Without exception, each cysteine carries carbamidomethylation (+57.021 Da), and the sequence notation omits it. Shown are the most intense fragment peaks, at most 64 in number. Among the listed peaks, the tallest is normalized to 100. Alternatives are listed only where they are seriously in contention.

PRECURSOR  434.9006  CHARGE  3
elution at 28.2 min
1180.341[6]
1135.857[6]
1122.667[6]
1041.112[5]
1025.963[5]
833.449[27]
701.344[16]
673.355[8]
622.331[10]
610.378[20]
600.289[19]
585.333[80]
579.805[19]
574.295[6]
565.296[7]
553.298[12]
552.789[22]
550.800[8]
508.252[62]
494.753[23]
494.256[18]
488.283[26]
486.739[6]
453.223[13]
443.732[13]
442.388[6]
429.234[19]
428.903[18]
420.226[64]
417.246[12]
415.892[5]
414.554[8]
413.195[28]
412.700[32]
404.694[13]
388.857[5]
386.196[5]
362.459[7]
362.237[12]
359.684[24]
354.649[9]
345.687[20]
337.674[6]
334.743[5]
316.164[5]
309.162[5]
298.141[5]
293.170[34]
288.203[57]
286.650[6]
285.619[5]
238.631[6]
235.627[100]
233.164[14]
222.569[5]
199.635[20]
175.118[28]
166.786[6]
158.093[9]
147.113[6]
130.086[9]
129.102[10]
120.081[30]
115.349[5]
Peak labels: 175.118 = y1 +R, 288.203 = y2 +L, 417.246 = y3 +E, 488.283 = y4 +A, 585.333 = y5 +P, 293.170 = y5++, 833.449 = y7 +FT, 552.789 = y9++ +RD, 235.627 = b3++ +(+42.01)-RRD, 309.162 = b4++ +F, 359.684 = b5++ +T, 443.732 = b7++ +PA, 508.252 = b8++ +E, 158.093 = y1-NH3, 453.223 = b3-NH3, 600.289 = b4-NH3, 701.344 = b5-NH3, 428.903 = precursor-H2O+++, 298.141 = PAE internal, 120.081 = imm. F, 429.234 = precursor-H2O+++ isotope
Likeliest peptide: (+42.01)-RRDFTPAELR
Estimated confidence: high, 99%
Modifications: acetylation on the N-terminus
Matched intensity: 56%
Protein's organism: Homo sapiens
Neutral mass: 1301.680 Da

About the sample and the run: Sample from Homo sapiens. Digest: trypsin. The fragmentation method was HCD.